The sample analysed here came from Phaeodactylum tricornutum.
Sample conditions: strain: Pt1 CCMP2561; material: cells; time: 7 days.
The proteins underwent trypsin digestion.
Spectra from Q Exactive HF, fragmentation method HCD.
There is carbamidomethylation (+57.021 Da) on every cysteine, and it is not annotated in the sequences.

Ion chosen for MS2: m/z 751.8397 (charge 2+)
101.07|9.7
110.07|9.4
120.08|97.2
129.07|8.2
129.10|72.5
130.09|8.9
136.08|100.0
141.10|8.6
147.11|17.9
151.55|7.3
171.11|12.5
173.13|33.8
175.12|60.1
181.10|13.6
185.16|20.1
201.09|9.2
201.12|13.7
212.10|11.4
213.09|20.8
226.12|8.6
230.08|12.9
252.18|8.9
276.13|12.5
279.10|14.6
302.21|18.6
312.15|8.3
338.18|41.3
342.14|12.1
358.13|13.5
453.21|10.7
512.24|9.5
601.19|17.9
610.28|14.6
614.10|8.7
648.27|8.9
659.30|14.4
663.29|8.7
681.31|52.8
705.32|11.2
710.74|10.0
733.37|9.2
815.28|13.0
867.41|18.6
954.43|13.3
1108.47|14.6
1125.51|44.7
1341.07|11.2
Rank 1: [Acetyl]-STFGNSSVASSSSSR (probable, 90%)
Cleavages seen: 6 of 14
Protein match: Uncharacterized protein (PTTT1_LOCUS1198, A0A8J9RXQ5)
Residues: 2-16
Protein's organism: Phaeodactylum tricornutum
Neutral mass: 1501.665 Da
Residues the ladder does not order: S1-F3, G4-N5, S7-V8
Matched peaks:
101.07|9.7 <unassigned>
110.07|9.4 <unassigned>
120.08|97.2 <immonium F>
129.07|8.2 <unassigned>
129.10|72.5 <unassigned>
130.09|8.9 <unassigned>
136.08|100.0 <unassigned>
141.10|8.6 <unassigned>
147.11|17.9 <unassigned>
151.55|7.3 <unassigned>
171.11|12.5 <unassigned>
173.13|33.8 <unassigned>
175.12|60.1 <y1>
181.10|13.6 <unassigned>
185.16|20.1 <unassigned>
201.09|9.2 <unassigned>
201.12|13.7 <unassigned>
212.10|11.4 <unassigned>
213.09|20.8 <b2-H2O>
226.12|8.6 <unassigned>
230.08|12.9 <unassigned>
252.18|8.9 <unassigned>
276.13|12.5 <unassigned>
279.10|14.6 <unassigned>
302.21|18.6 <unassigned>
312.15|8.3 <unassigned>
338.18|41.3 <unassigned>
342.14|12.1 <unassigned>
358.13|13.5 <unassigned>
453.21|10.7 <unassigned>
512.24|9.5 <unassigned>
601.19|17.9 <unassigned>
610.28|14.6 <y6>
614.10|8.7 <unassigned>
648.27|8.9 <unassigned>
659.30|14.4 <unassigned>
663.29|8.7 <unassigned>
681.31|52.8 <y7>
705.32|11.2 <unassigned>
710.74|10.0 <unassigned>
733.37|9.2 <unassigned>
815.28|13.0 <unassigned>
867.41|18.6 <y9>
954.43|13.3 <y10>
1108.47|14.6 <y12-NH3>
1125.51|44.7 <y12>
1341.07|11.2 <unassigned>